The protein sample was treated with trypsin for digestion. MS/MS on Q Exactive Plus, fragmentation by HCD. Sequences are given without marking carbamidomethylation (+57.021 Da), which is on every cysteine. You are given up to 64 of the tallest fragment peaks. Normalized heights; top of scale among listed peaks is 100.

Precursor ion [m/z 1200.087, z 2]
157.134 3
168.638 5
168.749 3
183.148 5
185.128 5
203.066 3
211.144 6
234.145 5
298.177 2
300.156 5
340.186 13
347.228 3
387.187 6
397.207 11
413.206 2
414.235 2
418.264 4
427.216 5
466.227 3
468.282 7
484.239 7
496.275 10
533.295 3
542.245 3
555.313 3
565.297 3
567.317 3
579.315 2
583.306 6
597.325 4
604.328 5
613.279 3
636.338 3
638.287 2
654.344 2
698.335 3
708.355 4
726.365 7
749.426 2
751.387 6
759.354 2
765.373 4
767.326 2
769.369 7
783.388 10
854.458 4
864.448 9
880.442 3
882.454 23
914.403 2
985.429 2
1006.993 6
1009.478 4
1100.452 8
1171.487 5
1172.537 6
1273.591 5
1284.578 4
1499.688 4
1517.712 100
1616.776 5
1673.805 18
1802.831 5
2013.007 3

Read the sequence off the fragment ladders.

Precursor: m/z 1200.087; charge: 2+; neutral mass: 2398.159 Da.

We read the y series from the C-terminus, starting from water plus a proton (19.018):
y2 234.145: +215.127 = a gap that may be K + S (this step gives no order)
y3 347.228: +113.083 = L/I
y4 418.264: +71.036 = A
y5 533.295: +115.031 = D
y6 604.328: +71.033 = A
y7 751.387: +147.059 = F
y8 880.442: +129.055 = E
y9 1009.478: +129.036 = E
y10 1172.537: +163.059 = Y
y11 1273.591: +101.054 = T
y13 1517.712: +244.121 = a gap that may be F + P, or L/I + M (this step gives no order)
y14 1616.776: +99.064 = V
y15 1673.805: +57.029 = G
y16 1802.831: +129.026 = E
MH+ exceeds the last y ion by 596.34, corresponding to unidentified residues

Take a proton (1.007) as the start and read the b series from the N-terminus:
b2 185.128: +184.121 = a gap that may be A + L/I (this step gives no order)
b3 300.156: +115.028 = D
b4 387.187: +87.031 = S
b5 484.239: +97.052 = P
b6 597.325: +113.086 = L/I
b7 726.365: +129.040 = E
b8 783.388: +57.023 = G
b9 882.454: +99.066 = V

Partial sequence: [184.121]DSPLEGV[244.121]TYEEFADAL[215.127]. Leu and Ile weigh the same, so both are written L.

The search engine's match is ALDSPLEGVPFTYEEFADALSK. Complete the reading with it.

184.121 = AL (calculated 184.121)
244.121 = PF (calculated 244.121)
215.127 = SK (calculated 215.127)
Whole peptide: calculated 2398.158 Da, measured 2398.159.

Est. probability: 0.99
Interpreted peaks:
157.134,a2
183.148,internal PL-CO
185.128,b2
203.066,internal DS
211.144,internal PL
234.145,y2
298.177,internal SPL
300.156,b3
340.186,internal PLE
347.228,y3
387.187,b4
397.207,internal PLEG
418.264,y4
427.216,internal SPLE
466.227,b5-H2O
484.239,b5
496.275,internal PLEGV
533.295,y5
579.315,b6-H2O
597.325,b6
604.328,y6
708.355,b7-H2O
726.365,b7
751.387,y7
759.354,y13++
765.373,b8-H2O
767.326,internal PFTYEE
783.388,b8
854.458,a9
864.448,b9-H2O
880.442,y8
882.454,b9
1006.993,y18++
1009.478,y9
1172.537,y10
1273.591,y11
1499.688,y13-H2O
1517.712,y13
1616.776,y14
1673.805,y15
1802.831,y16
2013.007,y18